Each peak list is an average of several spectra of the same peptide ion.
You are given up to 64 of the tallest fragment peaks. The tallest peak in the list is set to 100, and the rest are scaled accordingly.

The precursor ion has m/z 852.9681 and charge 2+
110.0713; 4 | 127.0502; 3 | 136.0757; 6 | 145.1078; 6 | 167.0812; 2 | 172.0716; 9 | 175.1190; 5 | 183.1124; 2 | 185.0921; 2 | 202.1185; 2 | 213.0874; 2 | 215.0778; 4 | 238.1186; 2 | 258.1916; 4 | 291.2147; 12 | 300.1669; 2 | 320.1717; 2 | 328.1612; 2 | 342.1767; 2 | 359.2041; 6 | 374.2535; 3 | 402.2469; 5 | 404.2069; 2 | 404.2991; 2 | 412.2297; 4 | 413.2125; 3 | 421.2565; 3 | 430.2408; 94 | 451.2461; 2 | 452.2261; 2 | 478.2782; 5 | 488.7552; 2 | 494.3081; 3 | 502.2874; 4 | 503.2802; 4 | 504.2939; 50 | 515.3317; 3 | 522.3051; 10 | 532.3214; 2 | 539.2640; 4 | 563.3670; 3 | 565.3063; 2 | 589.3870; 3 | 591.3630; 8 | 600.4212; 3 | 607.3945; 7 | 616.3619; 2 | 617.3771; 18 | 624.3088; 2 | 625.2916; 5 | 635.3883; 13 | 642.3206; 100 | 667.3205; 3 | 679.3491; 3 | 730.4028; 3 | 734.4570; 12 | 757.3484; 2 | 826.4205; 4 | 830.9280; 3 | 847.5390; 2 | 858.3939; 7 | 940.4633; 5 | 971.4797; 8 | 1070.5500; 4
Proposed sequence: (+144.10)-LYTLVLTDPDAPSR [very strong]
Mods: an iTRAQ 4-plex tag on the N-terminus
Calculated mass: 1703.9216 Da
Bond coverage: 11 of 13
Order not shown by the fragments: P9-D10, P12-S13
Peaks accounted for: {"y1": 175.1190, "y3": 359.2041, "y4": 430.2408, "y6": 642.3206, "y7": 757.3484, "y8": 858.3939, "y9": 971.4797, "y10": 1070.5500, "b1": 258.1916, "b2": 421.2565, "b3": 522.3051, "b4": 635.3883, "b5": 734.4570, "b6": 847.5390, "y3-17": 342.1767, "y4-18": 412.2297, "y4-17": 413.2125, "y6-18": 624.3088, "y6-17": 625.2916, "b3-18": 504.2939, "b4-18": 617.3771, "a3": 494.3081, "a4": 607.3945, "internal PS-18": 167.0812, "internal PS": 185.0921, "internal DP": 213.0874, "immonium Y": 136.0757, "cleaved tag": 145.1078}

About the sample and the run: The sample was sourced from Plasmodium falciparum. Frag. method: HCD.